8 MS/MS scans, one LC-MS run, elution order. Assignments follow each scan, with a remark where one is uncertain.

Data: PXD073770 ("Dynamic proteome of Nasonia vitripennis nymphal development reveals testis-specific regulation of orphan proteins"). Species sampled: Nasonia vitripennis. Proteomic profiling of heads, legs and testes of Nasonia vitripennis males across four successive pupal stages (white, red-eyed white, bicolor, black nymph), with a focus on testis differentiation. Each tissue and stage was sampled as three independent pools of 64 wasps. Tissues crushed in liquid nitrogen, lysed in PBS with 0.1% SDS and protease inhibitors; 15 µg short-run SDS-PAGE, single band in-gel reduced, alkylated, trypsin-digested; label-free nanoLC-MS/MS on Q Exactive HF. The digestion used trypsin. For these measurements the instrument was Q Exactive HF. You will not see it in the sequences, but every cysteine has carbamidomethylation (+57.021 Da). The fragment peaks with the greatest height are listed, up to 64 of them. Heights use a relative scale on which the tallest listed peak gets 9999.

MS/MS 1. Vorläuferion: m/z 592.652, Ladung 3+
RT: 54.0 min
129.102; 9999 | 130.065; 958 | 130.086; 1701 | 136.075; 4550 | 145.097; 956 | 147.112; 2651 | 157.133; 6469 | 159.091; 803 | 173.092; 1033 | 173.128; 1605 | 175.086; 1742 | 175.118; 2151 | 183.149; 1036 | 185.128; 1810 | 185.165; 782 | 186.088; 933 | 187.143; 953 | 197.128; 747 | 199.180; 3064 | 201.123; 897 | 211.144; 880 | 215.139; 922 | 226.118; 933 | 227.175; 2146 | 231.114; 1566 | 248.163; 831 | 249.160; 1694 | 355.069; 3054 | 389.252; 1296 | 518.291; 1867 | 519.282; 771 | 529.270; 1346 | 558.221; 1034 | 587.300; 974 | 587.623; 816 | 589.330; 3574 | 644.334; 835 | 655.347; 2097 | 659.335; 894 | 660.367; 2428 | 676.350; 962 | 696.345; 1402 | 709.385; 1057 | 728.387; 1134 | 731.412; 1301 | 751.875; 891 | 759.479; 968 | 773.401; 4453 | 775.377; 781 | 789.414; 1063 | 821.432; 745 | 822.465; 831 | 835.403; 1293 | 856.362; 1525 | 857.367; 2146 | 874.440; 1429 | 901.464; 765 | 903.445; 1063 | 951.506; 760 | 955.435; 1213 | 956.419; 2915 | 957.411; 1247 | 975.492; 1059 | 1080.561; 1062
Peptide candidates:
1. IKFANLNANEAAEITR with an M+1 precursor (0.75)
2. IKFAN(deam)LNANEAAEITR (0.05)
3. IKFANLN(deam)ANEAAEITR (0.05)
Deamidation and a 13C precursor both add about 1 Da.
Fragment matches, taking the likeliest candidate: 175.118 is y1+; 389.252 is b3+; 518.291 is y4+; 589.330 is y5+; 660.367 is y6+; 789.414 is y7+; 903.445 is y8+

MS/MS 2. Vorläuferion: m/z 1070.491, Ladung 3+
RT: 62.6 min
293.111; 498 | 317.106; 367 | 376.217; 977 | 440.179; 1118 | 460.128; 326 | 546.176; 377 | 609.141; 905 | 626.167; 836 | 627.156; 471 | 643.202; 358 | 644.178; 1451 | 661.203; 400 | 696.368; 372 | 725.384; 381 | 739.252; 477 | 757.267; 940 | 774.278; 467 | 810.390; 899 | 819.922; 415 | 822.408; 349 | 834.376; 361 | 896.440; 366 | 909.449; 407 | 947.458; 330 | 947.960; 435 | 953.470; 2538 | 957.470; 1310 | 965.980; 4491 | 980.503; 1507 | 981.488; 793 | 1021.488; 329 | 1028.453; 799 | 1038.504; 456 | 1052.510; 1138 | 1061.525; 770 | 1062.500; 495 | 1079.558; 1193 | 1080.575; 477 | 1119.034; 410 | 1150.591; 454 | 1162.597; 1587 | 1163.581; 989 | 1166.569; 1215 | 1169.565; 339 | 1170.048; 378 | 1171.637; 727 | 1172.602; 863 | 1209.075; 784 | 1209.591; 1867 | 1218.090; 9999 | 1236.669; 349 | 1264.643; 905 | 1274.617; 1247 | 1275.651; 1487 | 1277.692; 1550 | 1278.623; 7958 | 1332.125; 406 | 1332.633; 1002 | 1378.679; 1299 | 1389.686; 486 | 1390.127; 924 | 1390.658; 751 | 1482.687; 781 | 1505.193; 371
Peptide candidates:
1. SNDNDDLPTDEVEENLNKNVGGNYSVQTK with an M+1 precursor (0.90)
Calculated monoisotopic mass: 3207.4440 Da | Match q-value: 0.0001
Fragment matches: 317.106 is b3+; 376.217 is y3+; 460.128 is int. DNDD; 546.176 is b5+; 643.202 is b6-H2O+; 644.178 is b6-NH3+; 661.203 is b6+; 725.384 is y6+; 757.267 is b7-NH3+; 774.278 is b7+; 822.408 is y7-NH3+; 896.440 is y8+; 947.458 is y17++; 947.960 is y17++ isotope; 953.470 is y9+; 1052.510 is y19-H2O++; 1061.525 is y19++; 1119.034 is y20++; 1166.569 is y11+; 1169.565 is y21++; 1209.075 is y22-H2O++; 1209.591 is y22-NH3++; 1218.090 is y22++; 1274.617 is y23++; 1332.125 is y24++; 1332.633 is y24++ isotope

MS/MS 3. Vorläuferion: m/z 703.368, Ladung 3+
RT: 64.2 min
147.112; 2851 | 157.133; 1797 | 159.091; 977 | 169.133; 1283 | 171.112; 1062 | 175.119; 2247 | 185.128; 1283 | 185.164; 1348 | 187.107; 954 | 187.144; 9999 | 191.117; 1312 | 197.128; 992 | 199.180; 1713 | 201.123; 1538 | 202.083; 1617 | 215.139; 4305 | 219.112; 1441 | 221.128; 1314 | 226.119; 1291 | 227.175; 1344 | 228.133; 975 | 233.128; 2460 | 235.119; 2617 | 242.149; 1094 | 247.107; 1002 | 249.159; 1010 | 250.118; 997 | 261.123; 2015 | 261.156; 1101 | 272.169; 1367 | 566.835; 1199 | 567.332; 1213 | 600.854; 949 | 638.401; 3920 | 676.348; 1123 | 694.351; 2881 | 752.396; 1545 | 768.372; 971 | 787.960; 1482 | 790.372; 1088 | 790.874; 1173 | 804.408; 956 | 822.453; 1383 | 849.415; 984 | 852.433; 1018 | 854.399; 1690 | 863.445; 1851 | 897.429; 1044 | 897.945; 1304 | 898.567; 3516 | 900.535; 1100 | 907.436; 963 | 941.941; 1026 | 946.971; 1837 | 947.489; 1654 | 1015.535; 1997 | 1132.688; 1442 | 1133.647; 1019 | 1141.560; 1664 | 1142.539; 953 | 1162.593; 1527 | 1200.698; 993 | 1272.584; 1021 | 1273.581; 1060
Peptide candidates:
1. TIVALSHLMTSSNSQLYNK with an M+1 precursor (0.85)
2. something else (0.15)
Calculated monoisotopic mass: 2106.0779 Da | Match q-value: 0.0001
Fragment matches: 147.112 is y1+; 187.144 is a2+; 197.128 is b2-H2O+; 215.139 is b2+; 261.156 is y2+; 752.396 is y6+; 849.415 is y7-NH3+; 897.429 is y16++; 946.971 is y17++; 1141.560 is y10+; 1272.584 is y11+; 1273.581 is y11+ isotope

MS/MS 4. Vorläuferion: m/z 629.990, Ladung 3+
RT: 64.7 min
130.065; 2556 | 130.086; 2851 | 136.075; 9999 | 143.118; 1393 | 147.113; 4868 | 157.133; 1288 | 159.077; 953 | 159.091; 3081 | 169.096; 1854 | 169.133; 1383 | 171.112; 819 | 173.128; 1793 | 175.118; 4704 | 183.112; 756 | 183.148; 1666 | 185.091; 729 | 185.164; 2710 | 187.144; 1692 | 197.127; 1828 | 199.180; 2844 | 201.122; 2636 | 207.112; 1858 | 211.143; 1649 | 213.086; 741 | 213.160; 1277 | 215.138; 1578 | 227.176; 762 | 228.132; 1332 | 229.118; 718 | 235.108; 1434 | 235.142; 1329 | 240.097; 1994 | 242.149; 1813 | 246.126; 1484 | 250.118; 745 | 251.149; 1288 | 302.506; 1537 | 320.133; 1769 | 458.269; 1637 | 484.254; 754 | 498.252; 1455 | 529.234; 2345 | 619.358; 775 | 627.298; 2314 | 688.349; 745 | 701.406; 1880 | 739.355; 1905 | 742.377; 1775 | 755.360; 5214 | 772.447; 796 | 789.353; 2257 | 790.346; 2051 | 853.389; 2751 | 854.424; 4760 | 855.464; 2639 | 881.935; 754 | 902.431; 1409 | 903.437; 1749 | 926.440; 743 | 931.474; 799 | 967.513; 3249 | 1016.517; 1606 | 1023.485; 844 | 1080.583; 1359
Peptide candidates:
1. QQSQTYAILVQEWHR with an M+1 precursor (0.99)
Calculated monoisotopic mass: 1885.9435 Da | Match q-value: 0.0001
Fragment matches: 136.075 is Imm-Y; 159.091 is Imm-W; 175.118 is y1+; 240.097 is b2-NH3+; 484.254 is y7++; 498.252 is y3+; 627.298 is y4+; 755.360 is y5+; 789.353 is b7-H2O+; 790.346 is b7-NH3+; 854.424 is y6+; 902.431 is b8-H2O+; 903.437 is b8-NH3+; 967.513 is y7+; 1016.517 is b9-NH3+; 1080.583 is y8+

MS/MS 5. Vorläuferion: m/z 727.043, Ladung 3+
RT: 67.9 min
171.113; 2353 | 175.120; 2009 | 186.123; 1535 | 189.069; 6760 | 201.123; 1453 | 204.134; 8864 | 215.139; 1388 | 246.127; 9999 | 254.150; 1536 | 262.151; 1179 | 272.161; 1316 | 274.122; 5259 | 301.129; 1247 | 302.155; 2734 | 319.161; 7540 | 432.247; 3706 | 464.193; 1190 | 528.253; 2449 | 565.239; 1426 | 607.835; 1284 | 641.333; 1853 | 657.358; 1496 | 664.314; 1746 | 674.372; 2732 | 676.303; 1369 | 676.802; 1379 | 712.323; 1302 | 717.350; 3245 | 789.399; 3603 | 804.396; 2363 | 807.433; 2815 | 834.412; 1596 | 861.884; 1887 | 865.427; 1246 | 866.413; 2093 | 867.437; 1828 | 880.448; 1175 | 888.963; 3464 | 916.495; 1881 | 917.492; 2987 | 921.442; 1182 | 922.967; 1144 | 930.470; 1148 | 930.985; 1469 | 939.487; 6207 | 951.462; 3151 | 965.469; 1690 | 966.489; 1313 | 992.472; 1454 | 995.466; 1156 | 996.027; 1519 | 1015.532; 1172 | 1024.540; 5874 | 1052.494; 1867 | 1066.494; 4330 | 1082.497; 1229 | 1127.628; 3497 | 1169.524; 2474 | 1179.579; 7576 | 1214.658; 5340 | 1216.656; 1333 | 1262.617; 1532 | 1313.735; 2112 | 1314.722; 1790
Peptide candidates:
1. MGLTYYHVSPLKDLEIN(deam)GK (0.99)
Calculated monoisotopic mass: 2178.1031 Da | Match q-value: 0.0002
Fragment matches: 171.113 is int. GL; 186.123 is y2-H2O+; 189.069 is b2+; 204.134 is y2+; 215.139 is int. LT; 254.150 is int. GLT-H2O; 272.161 is int. GLT; 301.129 is int. YH; 302.155 is b3+; 319.161 is y3+; 432.247 is y4+; 464.193 is int. YYH; 565.239 is int. TYYH; 607.835 is y11++; 674.372 is y6+; 789.399 is y7+; 807.433 is y14++; 865.427 is b15-H2O++; 880.448 is y15-NH3++; 888.963 is y15++; 917.492 is y8+; 930.470 is y16-H2O++; 930.985 is b16++; 939.487 is y16++; 965.469 is b8+; 996.027 is y17++; 1015.532 is y18-H2O++; 1024.540 is y18++; 1052.494 is b9+; 1127.628 is y10+; 1214.658 is y11+; 1262.617 is b11+; 1313.735 is y12+

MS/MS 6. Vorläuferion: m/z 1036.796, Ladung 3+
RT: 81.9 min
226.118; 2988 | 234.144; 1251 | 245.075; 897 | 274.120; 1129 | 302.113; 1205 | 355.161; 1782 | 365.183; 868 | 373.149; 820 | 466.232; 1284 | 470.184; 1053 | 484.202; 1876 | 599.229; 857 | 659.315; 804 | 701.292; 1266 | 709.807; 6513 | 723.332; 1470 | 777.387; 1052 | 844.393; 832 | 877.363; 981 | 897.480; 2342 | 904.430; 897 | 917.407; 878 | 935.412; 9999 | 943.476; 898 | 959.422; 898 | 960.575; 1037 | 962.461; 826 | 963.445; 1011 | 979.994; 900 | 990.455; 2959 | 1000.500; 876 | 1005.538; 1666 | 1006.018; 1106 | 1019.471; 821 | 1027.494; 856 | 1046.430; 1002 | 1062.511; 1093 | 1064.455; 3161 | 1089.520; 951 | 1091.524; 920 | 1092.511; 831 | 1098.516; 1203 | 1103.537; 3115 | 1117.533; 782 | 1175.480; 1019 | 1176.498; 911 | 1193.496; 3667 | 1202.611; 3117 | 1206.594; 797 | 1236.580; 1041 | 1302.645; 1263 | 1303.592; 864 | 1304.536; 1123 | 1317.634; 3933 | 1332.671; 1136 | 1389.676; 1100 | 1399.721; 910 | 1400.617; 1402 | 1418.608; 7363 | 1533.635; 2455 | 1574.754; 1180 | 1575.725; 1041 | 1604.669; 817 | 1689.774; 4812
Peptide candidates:
1. MKVWGCDIIVDWADPQEEPDEQTMSK with an M+1 precursor (0.99)
Calculated monoisotopic mass: 3106.3722 Da | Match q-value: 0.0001
Fragment matches: 226.118 is int. PQ; 234.144 is y2+; 245.075 is int. DE; 274.120 is int. DW-CO; 302.113 is int. DW; 355.161 is int. PQE; 365.183 is y3+; 373.149 is int. DWA; 466.232 is y4+; 470.184 is int. DPQE; 484.202 is int. PQEE; 659.315 is b11++; 701.292 is y12-NH3++; 709.807 is y12++; 723.332 is y6+; 877.363 is b7+; 917.407 is y8-H2O+; 935.412 is y8+; 962.461 is a8+; 990.455 is b8+; 1064.455 is y9+; 1103.537 is b9+; 1175.480 is y10-H2O+; 1193.496 is y10+; 1202.611 is b10+; 1304.536 is y11-NH3+; 1317.634 is b11+; 1418.608 is y12+; 1533.635 is y13+; 1574.754 is b13+; 1604.669 is y14+; 1689.774 is b14+

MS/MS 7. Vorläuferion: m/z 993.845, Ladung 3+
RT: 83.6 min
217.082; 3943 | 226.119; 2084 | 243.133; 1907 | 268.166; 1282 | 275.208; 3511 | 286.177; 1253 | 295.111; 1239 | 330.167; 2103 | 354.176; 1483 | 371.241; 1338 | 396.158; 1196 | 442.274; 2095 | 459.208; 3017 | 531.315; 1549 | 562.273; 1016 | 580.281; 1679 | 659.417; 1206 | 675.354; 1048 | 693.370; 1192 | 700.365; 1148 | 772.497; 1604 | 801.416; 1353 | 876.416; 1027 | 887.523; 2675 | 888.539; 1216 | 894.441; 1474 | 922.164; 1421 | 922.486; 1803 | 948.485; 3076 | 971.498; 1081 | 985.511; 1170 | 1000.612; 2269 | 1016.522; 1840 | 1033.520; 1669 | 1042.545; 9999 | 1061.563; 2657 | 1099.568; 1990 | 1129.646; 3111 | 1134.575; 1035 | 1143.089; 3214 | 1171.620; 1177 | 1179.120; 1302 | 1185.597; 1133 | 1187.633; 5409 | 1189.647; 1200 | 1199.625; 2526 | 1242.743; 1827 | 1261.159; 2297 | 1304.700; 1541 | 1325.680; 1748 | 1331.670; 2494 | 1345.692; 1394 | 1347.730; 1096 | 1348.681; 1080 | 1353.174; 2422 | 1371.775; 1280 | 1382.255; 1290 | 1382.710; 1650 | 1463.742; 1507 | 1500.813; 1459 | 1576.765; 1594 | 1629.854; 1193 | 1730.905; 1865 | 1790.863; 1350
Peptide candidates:
1. LATFM(ox)ISNPQQTEEELEIDLKAEIAK with an M+2 precursor (0.99)
Calculated monoisotopic mass: 2976.5002 Da | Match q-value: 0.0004
Fragment matches: 226.119 is int. PQ; 243.133 is int. EL; 268.166 is b3-H2O+; 286.177 is b3+; 295.111 is int. FM(ox); 354.176 is int. PQQ; 396.158 is int. TFM(ox); 442.274 is y4-H2O+; 531.315 is y5+; 562.273 is b5-H2O+; 580.281 is b5+; 659.417 is y6+; 675.354 is b6-H2O+; 693.370 is b6+; 772.497 is y7+; 876.416 is b8-H2O+; 887.523 is y8+; 894.441 is b8+; 985.511 is y17-NH3++; 1000.612 is y9+; 1033.520 is y18-H2O++; 1042.545 is y18++; 1099.568 is y19++; 1129.646 is y10+; 1134.575 is y20-NH3++; 1143.089 is y20++; 1199.625 is y21++; 1242.743 is y11+; 1348.681 is b12+; 1371.775 is y12+; 1500.813 is y13+; 1629.854 is y14+; 1730.905 is y15+

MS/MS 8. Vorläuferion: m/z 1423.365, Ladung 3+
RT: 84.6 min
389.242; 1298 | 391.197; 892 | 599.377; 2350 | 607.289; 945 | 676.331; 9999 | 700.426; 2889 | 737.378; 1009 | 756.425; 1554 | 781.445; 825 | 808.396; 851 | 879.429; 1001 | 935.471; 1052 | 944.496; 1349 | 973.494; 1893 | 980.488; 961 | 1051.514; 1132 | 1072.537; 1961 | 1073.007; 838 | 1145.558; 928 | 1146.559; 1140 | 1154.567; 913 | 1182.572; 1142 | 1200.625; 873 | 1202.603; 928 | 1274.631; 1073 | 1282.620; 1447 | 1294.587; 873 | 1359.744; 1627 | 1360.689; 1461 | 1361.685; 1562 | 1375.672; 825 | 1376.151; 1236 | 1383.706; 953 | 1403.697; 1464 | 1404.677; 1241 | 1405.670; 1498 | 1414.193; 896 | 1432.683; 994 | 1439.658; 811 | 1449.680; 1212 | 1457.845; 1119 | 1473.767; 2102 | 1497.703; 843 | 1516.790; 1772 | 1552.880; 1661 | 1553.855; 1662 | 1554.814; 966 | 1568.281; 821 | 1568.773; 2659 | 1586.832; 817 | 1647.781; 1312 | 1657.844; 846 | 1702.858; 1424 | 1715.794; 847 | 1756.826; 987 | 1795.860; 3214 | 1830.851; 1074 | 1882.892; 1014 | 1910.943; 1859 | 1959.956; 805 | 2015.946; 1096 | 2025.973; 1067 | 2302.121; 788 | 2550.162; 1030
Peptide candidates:
1. KFDLGDPSISTLELWGAEYQEN(deam)DAILCKQEDTPLLEK with an M+1 precursor (0.55)
2. KFDLGDPSISTLELWGAEYQENDAILCKQEDTPLLEK with an M+2 precursor (0.20)
3. KFDLGDPSISTLELWGAEYQ(deam)ENDAILCKQEDTPLLEK with an M+1 precursor (0.10)
Deamidation and a 13C precursor both add about 1 Da.
Fragment matches, taking the likeliest candidate: 389.242 is y3+; 391.197 is b3+; 599.377 is y5+; 676.331 is b6+; 700.426 is y6+; 737.378 is y12++; 935.471 is y16-H2O++; 944.496 is y8+; 973.494 is b9+; 980.488 is b18++; 1072.537 is y9+; 1073.007 is y18++; 1145.558 is y19-H2O++; 1154.567 is y19++; 1200.625 is y10+; 1360.689 is y11+; 1361.685 is y11+ isotope; 1376.151 is y23++; 1403.697 is b13+; 1432.683 is y24++; 1473.767 is y12+; 1516.790 is b14+; 1586.832 is y13+; 1647.781 is y28++; 1702.858 is b15+; 1959.956 is b18+